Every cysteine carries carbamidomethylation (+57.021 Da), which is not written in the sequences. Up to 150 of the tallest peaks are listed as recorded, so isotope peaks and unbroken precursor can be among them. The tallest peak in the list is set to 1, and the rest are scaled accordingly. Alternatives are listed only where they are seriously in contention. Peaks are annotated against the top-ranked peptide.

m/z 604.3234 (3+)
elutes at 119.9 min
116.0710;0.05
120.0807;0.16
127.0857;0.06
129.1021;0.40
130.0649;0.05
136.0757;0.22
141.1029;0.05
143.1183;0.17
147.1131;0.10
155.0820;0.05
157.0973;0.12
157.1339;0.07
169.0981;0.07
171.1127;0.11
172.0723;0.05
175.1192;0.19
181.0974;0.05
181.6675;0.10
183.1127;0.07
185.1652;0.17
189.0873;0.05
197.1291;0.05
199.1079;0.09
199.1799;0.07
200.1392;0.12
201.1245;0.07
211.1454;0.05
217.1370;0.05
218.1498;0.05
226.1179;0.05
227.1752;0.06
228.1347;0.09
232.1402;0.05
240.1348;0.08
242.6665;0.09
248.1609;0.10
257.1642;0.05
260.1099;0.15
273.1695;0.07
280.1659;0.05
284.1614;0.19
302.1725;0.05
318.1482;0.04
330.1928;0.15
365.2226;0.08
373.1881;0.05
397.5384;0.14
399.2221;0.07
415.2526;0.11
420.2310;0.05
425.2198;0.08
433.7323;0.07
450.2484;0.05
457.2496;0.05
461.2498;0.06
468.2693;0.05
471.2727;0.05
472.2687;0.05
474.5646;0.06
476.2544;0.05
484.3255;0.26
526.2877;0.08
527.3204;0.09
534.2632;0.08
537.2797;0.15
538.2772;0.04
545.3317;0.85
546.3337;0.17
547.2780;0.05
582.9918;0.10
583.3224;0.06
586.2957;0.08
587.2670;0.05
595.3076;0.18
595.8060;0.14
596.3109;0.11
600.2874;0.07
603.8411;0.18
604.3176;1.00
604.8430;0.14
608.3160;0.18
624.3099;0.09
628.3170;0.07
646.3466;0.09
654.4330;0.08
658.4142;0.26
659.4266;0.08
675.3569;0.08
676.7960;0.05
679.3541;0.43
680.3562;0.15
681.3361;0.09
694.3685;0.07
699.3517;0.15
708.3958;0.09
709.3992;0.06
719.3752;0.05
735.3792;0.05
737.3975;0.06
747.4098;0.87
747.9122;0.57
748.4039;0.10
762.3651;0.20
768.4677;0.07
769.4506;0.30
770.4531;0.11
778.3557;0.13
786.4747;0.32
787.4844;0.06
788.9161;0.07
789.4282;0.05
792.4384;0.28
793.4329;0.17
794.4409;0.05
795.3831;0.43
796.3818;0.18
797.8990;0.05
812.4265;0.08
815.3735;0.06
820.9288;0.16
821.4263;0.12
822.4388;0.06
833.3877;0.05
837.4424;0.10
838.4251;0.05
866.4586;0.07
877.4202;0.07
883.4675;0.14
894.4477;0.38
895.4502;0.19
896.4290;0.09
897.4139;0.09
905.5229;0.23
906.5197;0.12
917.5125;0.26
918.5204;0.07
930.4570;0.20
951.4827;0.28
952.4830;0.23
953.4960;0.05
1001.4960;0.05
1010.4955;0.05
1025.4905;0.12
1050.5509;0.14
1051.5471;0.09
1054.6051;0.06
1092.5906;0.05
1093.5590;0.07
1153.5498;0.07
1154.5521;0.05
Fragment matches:
  147.1131 y1+
  248.1609 y2+
  545.3317 y5+
  273.1695 y5++
  658.4142 y6+
  786.4747 y7+
  917.5125 y8+
  257.1642 b2+
  461.2498 b4+
  624.3099 b5+
  681.3361 b6+
  795.3831 b7+
  894.4477 b8+
  1025.4905 b9+
  1153.5498 b10+
  129.1021 y1-H2O+
  116.0710 y2-NH3++
  527.3204 y5-H2O+
  768.4677 y7-H2O+
  769.4506 y7-NH3+
  240.1348 b2-NH3+
  120.0807 b2-H2O++
  778.3557 b7-NH3+
  877.4202 b8-NH3+
  866.4586 a8+
  284.1614 TVT-H2O internal
  302.1725 TVT internal
  373.1881 MQI internal
  399.2221 PTVT internal
  136.0757 imm. Y
  546.3337 y5+ isotope
  770.4531 y7-NH3+ isotope
  787.4844 y7+ isotope
  796.3818 b7+ isotope
  895.4502 b8+ isotope
  918.5204 y8+ isotope
  1154.5521 b10+ isotope
ID: KQFGYGNVMQIPTVTK
Certainty: 99%
Elemental formula: C82H131N21O23S | Calculated monoisotopic mass: 1809.9447 Da | Precursor mass error: +2.0 ppm | Intensity explained: 32% | Bonds covered: 11 of 15 | Source protein: Large ribosomal subunit protein uL5 (rplE, P9WH83) | Protein's organism: Mycobacterium tuberculosis
Another precursor seems to contribute: ERGEQVIAPAPMPFDR (3+, m/z 604.97): y1+ 175.1192, y6+ 762.3651, b7+ 812.4265, b8+ 883.4675, y8+ 930.4570, y9+ 1001.4960

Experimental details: The sample was taken from Mycobacterium tuberculosis H37Rv. Proteolysis was carried out with trypsin. Instrument for these spectra: Orbitrap Eclipse.